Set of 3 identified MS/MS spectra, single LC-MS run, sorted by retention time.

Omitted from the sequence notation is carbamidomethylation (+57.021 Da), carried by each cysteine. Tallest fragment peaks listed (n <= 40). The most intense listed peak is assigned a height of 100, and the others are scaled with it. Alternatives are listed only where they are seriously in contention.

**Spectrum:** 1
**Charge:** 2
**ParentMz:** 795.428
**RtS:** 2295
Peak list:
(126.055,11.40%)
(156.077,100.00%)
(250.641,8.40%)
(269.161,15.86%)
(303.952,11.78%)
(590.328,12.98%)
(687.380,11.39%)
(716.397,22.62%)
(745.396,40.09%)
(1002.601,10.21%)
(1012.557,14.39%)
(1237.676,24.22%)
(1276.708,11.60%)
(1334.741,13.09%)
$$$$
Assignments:
mz,ion
156.077,y1
269.161,y2
590.328,PPQGPL internal
716.397,y15^2+
745.396,y8
1012.557,y11
1237.676,y13
1334.741,y14
Likeliest peptide: ASPPPQGPLPGPPGALH (confidence 90%)
Calculated monoisotopic mass: 1588.8362 Da
Species: Homo sapiens
Termini: one end was not made by the enzyme

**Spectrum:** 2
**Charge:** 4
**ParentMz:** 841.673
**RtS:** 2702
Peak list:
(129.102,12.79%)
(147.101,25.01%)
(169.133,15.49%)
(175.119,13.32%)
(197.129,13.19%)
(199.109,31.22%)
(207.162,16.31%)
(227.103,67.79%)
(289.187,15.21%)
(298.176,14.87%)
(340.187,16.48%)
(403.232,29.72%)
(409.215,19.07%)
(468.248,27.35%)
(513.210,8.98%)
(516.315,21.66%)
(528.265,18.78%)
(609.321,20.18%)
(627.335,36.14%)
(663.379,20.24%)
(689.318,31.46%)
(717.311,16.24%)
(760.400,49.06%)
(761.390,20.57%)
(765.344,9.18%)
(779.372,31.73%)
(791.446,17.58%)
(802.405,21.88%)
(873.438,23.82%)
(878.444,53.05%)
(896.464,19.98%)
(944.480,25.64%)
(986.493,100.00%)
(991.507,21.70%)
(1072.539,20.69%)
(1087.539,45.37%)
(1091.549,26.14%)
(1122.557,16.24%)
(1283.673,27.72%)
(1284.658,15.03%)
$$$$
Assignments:
mz,ion
175.119,y1
199.109,b2
298.176,VPT internal
340.187,PEL internal
468.248,PELQ internal
528.265,b5
609.321,b6-18
627.335,b6
760.400,y7
896.464,b9
986.493,y9
1087.539,y10
1122.557,b11
1283.673,y12
Likeliest peptide: TPETVVPTAPELQPSTSTDQPVTPEPTSQATR at M+1 (confidence 90%)
Calculated monoisotopic mass: 3361.6525 Da
Species: Homo sapiens

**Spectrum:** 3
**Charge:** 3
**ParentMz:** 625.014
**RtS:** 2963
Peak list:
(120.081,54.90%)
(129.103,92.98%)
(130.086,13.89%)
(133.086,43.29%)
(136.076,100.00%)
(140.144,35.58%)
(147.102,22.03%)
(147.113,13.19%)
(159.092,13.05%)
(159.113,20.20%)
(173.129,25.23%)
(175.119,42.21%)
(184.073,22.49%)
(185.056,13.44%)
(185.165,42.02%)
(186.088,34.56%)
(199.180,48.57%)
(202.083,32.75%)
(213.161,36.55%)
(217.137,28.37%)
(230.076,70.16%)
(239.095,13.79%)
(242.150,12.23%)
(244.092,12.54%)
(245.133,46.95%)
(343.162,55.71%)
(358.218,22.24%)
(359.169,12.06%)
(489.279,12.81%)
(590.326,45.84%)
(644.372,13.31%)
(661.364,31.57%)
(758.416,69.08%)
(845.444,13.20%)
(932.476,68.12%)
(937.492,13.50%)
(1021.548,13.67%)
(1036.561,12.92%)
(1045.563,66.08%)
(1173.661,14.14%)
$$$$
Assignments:
mz,ion
175.119,y1
202.083,a2
230.076,b2
343.162,b3
358.218,IML internal
359.169,y3-17
489.279,y4
590.326,y5
661.364,y6
758.416,y7
845.444,y8
932.476,y9
1045.563,y10
1173.661,y11
Likeliest peptide: NDIMLIKLSSPATLNSR (confidence 99%)
Calculated monoisotopic mass: 1872.0139 Da
Species: Sus scrofa
Termini: one end was not made by the enzyme

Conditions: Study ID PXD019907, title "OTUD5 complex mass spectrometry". Organism(s): Homo sapiens. Affinity purification of Flag-tagged OTUD5 from nuclear extracts of a stable Hep3B cell line to identify interacting proteins, in particular E3 ubiquitin ligases. Experimental condition: strain: Hep3B; material: nuclear extract; genotype: stable Flag-OTUD5 overexpression; treatment: bait: Flag-OTUD5; medium: DMEM with 10% FBS; extract: anti-Flag M2 immunoprecipitation. Digestion: trypsin. Spectra were recorded on Q Exactive HF using HCD fragmentation.